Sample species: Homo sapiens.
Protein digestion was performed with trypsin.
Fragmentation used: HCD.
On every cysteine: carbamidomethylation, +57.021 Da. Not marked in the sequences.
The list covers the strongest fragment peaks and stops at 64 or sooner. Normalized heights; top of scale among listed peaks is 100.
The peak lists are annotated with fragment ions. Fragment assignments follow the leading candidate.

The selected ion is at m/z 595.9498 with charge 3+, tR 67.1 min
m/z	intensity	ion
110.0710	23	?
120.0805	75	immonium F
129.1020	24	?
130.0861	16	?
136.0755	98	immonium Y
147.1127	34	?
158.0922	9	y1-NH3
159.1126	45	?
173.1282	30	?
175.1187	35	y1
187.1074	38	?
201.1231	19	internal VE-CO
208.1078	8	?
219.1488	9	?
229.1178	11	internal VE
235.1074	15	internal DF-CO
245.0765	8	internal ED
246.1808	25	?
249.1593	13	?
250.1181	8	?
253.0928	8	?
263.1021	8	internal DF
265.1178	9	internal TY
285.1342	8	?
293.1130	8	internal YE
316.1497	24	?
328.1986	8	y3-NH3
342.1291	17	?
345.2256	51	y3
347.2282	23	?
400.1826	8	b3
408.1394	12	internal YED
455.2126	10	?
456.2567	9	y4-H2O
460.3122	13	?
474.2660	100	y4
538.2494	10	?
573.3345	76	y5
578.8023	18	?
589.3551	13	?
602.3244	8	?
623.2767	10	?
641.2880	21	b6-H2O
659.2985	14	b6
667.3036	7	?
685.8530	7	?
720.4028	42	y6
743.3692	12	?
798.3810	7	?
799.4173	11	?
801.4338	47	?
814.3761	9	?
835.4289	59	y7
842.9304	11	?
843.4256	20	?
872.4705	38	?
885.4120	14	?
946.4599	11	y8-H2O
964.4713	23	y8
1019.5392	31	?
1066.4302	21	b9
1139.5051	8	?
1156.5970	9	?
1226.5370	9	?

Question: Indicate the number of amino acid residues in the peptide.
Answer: Peptide length = 15 residues.

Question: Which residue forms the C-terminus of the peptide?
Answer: Arginine, i.e. R.

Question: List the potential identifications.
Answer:
  (+42.01)-NKDTGTYEDFVEGLR 99%

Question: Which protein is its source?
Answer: Myosin light chain 3 (MYL3, P08590), residues 124 to 138.